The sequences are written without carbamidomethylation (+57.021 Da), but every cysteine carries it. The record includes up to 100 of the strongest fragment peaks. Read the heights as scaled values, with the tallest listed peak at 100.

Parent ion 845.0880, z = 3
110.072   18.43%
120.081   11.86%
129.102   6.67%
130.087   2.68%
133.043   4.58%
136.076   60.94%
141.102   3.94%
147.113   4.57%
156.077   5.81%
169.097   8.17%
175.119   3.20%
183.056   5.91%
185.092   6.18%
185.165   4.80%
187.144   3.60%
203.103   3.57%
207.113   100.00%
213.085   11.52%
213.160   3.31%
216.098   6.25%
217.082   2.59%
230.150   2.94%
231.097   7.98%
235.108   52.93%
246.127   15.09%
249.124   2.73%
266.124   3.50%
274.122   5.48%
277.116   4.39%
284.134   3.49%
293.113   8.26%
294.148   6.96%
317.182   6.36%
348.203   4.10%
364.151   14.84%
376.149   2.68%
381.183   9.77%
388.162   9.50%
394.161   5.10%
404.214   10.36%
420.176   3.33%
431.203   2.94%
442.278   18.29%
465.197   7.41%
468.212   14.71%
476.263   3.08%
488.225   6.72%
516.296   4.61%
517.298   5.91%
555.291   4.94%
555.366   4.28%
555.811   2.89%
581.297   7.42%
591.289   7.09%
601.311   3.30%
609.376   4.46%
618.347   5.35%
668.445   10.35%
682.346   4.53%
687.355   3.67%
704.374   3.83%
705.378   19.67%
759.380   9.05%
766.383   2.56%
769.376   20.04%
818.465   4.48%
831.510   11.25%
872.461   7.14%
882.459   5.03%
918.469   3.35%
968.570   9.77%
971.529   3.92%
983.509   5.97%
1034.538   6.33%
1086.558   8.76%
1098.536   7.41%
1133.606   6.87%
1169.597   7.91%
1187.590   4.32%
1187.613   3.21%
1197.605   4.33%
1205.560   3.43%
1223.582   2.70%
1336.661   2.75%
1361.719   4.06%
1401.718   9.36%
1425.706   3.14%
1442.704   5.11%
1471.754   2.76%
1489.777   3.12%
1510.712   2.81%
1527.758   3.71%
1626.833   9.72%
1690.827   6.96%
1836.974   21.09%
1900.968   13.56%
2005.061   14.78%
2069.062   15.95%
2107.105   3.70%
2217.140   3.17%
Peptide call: AYETPAPLHQDIVDTISTLSSM(+15.99)K, probability 99%
Chemical formula: C110H177N27O39S; Precursor error: +0.2 ppm; Cleavages seen: 17 of 22; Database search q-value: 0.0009
Ion assignments: imm(H) at 110.072, y1-H2O at 129.102, y1-NH3 at 130.087, imm(Y) at 136.076, internal-PA-CO at 141.102, y1 at 147.113, internal-PA at 169.097, internal-IV-CO at 185.165, internal-ET-CO at 203.103, a2 at 207.113, internal-ET-H2O at 213.085, internal-IV at 213.160, internal-DT at 217.082, y2-CH4SO at 230.150, internal-ET at 231.097, b2 at 235.108, internal-HQ at 266.124, internal-YE at 293.113, y2 at 294.148, y3-CH4SO at 317.182, internal-PLH at 348.203, b3 at 364.151, internal-YET-H2O at 376.149, y3 at 381.183, internal-YET at 394.161, y4-CH4SO at 404.214, b4 at 465.197, y4 at 468.212, internal-PLHQ at 476.263, internal-PAPLH at 516.296, y5-CH4SO at 517.298, y5 at 581.297, internal-PLHQD at 591.289, y6-CH4SO at 618.347, y6 at 682.346, internal-PLHQDI at 704.374, y7-CH4SO at 705.378, y7 at 769.376, y8-CH4SO at 818.465, y8 at 882.459, y9 at 983.509, y10-CH4SO at 1034.538, y10 at 1098.536, y11-CH4SO at 1133.606, y11 at 1197.605, b11-H2O at 1205.560, b12 at 1336.661, y13-CH4SO at 1361.719, y13 at 1425.706, y14-CH4SO at 1489.777, y15-CH4SO at 1626.833, y15 at 1690.827, y17-CH4SO at 1836.974, y17 at 1900.968, y19-CH4SO at 2005.061, y19 at 2069.062

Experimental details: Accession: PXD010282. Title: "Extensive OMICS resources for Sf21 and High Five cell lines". The study covers Spodoptera frugiperda and Trichoplusia ni. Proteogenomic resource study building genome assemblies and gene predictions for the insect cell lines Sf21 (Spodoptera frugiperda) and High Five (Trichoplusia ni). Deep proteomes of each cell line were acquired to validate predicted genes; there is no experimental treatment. Conditions of this sample: strain: Sf21; material: cells; extract: tryptic peptides, high pH reversed-phase prefractionated; method: MaxQuant Andromeda peak list, HCD FTMS. Proteolysis: trypsin. Charge deconvolution was applied to those fragments whose charge was readable.